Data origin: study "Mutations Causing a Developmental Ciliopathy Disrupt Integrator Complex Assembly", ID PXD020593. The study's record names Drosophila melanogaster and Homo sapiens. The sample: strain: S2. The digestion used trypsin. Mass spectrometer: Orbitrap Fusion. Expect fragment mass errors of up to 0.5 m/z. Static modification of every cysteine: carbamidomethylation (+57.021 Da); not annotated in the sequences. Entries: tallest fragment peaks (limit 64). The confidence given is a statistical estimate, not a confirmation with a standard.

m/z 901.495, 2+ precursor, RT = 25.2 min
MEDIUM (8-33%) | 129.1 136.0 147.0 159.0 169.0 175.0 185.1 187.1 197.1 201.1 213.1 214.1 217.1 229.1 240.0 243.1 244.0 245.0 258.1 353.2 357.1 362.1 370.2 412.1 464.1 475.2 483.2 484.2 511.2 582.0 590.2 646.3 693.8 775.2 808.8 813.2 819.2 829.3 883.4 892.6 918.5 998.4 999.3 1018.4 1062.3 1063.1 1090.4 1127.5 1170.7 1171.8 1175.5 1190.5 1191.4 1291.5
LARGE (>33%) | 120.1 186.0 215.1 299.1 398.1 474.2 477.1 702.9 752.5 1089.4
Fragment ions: b3 (299.1), b2 (186.0), y12 2+ (702.9), b4 (398.1), y13 2+ (752.5), y4 (474.2), y9 (1089.4), y3-H2O (357.1), y10 (1190.5), a4 (370.2), b2-NH3 (169.0), prec-H2O 2+ (892.6), y8 (1018.4), y11 2+ (646.3), y11 (1291.5), y6 (775.2), y10 isotope (1191.4), y2-NH3 (245.0), b5 (511.2), y9 isotope (1090.4), a5 (483.2), y14 2+ (808.8), y1 (175.0), Imm-W (159.0)
Proposed sequence: GQLVITTADKWDVLSR, high, 99%
Chemical formula: C80H132N22O25; Share of listed intensity explained: 49%; Bonds covered: 10 of 15; Protein match: U5 small nuclear ribonucleoprotein 200 kDa helicase (Brr2, Q9VUV9); Location: 1421-1436; Protein's organism: Drosophila melanogaster; Precursor neutral mass: 1800.975 Da